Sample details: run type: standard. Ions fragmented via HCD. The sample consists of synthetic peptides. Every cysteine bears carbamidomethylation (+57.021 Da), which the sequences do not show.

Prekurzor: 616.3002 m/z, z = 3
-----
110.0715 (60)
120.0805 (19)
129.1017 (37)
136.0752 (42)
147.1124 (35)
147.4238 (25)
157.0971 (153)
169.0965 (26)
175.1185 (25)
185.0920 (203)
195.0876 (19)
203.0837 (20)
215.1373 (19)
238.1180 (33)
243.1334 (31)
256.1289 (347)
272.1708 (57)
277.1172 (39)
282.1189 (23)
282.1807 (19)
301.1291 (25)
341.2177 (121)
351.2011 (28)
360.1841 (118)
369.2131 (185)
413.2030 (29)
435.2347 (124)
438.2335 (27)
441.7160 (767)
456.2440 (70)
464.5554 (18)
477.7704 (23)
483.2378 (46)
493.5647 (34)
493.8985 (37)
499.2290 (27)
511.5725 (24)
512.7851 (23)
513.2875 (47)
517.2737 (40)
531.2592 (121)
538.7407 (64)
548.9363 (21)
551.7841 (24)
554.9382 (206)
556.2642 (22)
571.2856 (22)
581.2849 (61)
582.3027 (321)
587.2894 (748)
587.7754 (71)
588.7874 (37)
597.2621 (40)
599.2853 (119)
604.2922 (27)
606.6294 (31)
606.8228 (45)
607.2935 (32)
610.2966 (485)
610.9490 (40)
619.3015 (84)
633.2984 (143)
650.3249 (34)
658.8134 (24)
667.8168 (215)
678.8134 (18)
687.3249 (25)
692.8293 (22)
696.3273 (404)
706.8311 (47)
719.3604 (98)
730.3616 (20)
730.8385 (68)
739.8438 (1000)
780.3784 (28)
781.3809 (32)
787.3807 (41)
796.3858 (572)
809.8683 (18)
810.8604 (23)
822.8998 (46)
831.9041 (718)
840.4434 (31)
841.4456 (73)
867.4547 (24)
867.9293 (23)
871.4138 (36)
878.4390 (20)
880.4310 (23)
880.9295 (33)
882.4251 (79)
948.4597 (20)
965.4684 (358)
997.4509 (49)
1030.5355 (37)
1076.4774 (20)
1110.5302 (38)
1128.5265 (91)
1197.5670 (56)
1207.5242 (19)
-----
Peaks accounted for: 739.8438 -> y12++, 441.7160 -> y6++, 587.2894 -> y15+++, 831.9041 -> y14++, 796.3858 -> y13++, 610.2966 -> parent-H2O+++, 696.3273 -> y11++, 965.4684 -> b10, 256.1289 -> b3, 582.3027 -> y4, 667.8168 -> y10++, 554.9382 -> y14+++, 185.0920 -> b2, 369.2131 -> b4, 157.0971 -> a2, 633.2984 -> b12++, 435.2347 -> y3, 341.2177 -> a4, 531.2592 -> y13+++, 599.2853 -> y9++, 360.1841 -> y5++, 719.3604 -> y5, 1128.5265 -> b11, 882.4251 -> y6, 456.2440 -> b5, 730.8385 -> y12-H2O++, 110.0715 -> Imm-H, 272.1708 -> y2, 1197.5670 -> y9, 997.4509 -> y7, 706.8311 -> b13++, 483.2378 -> b10++, 822.8998 -> y14-H2O++, 136.0752 -> Imm-Y, 787.3807 -> y13-H2O++, 1110.5302 -> y8, 650.3249 -> b7, 880.9295 -> y15++ isotope, 238.1180 -> b3-H2O, 351.2011 -> b4-H2O, 438.2335 -> b5-H2O, 499.2290 -> y7++, 169.0965 -> internal-PA, 175.1185 -> y1, 301.1291 -> internal-YH, 687.3249 -> y11-H2O++, 658.8134 -> y10-H2O++, 282.1189 -> internal-SGH, 880.4310 -> y15++, 282.1807 -> internal-PAL, 195.0876 -> internal-GH, 120.0805 -> Imm-F
Peptide: SPALSGHSIDYHFYPR, probability 0.99
Mods: none
Molecular formula: C85H119N23O24
Monoisotopic mass: 1845.8798 Da
Error: -0.6 ppm
Matched intensity: 85%
Cleavages seen: 15 of 15
Neutral mass: 1845.879 Da
Residues whose order the peaks leave open: none